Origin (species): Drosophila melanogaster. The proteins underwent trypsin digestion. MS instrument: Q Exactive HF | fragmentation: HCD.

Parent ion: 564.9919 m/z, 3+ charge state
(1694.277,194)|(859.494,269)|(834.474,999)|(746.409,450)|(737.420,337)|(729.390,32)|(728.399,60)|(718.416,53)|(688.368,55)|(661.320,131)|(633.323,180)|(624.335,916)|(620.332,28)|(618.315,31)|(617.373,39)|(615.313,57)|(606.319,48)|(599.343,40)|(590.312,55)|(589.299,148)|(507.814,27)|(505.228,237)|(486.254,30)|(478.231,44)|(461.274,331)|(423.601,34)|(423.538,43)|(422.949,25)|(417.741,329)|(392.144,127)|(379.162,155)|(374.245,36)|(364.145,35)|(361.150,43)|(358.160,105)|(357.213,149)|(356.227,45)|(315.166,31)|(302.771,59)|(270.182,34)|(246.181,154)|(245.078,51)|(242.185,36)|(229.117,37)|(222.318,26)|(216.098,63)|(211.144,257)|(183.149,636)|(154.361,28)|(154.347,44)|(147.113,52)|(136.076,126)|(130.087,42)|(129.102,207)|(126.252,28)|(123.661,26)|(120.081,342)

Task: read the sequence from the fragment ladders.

The precursor's neutral mass is 1691.954 Da, given m/z 564.9919 and charge 3+.

y ladder from the C-terminus, baseline water + proton = 19.018:
y1 147.113: +128.095 = K
y2 246.181: +99.068 = V
y3 374.245: +128.064 = Q
y4 461.274: +87.029 = S
y5 624.335: +163.061 = Y
y6 737.420: +113.085 = L/I
y7 834.474: +97.054 = P
MH+ minus the last y ion: 858.49 = an unread stretch

With a proton (1.007) as the starting point, the b ladder from the N-terminus reads:
b2 242.185: +241.178 = maybe K + L/I; order not shown
b? 599.343: +357.158 = an unread stretch
b? 746.409: +147.066 = F
b? 859.494: +113.085 = L/I

Result: [241.178][357.158]FLPLYSQVK, incomplete where a mass is shown. Leu and Ile weigh the same, so both are written L.

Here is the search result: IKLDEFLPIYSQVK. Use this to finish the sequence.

Gap 241.178 -> IK (241.179)
Gap 357.158 -> LDE (357.154)
The whole peptide comes to 1691.950 Da, against 1691.954 measured.

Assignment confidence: almost certain
Interpreted peaks: {"120.081": "F immonium", "129.102": "y(1)-H2O", "130.087": "y(1)-NH3", "136.076": "Y immonium", "147.113": "y(1)", "183.149": "int(LP-CO)", "211.144": "int(LP)", "216.098": "int(SQ)", "229.117": "int(LD)", "242.185": "b(2)", "245.078": "int(DE)", "246.181": "y(2)", "315.166": "int(SQV)", "356.227": "y(3)-H2O", "357.213": "y(3)-NH3", "358.160": "int(LDE)", "361.150": "int(YSQ-H2O)", "374.245": "y(3)", "379.162": "int(YSQ)", "392.144": "int(DEF)", "417.741": "y(7)²⁺", "461.274": "y(4)", "478.231": "int(YSQV)", "486.254": "int(KLDE)", "505.228": "int(LDEF)", "589.299": "int(PIYSQ)", "599.343": "b(5)", "606.319": "y(5)-H2O", "624.335": "y(5)", "688.368": "int(PIYSQV)", "718.416": "a(6)", "728.399": "b(6)-H2O", "729.390": "b(6)-NH3", "737.420": "y(6)", "746.409": "b(6)", "834.474": "y(7)", "859.494": "b(7)"}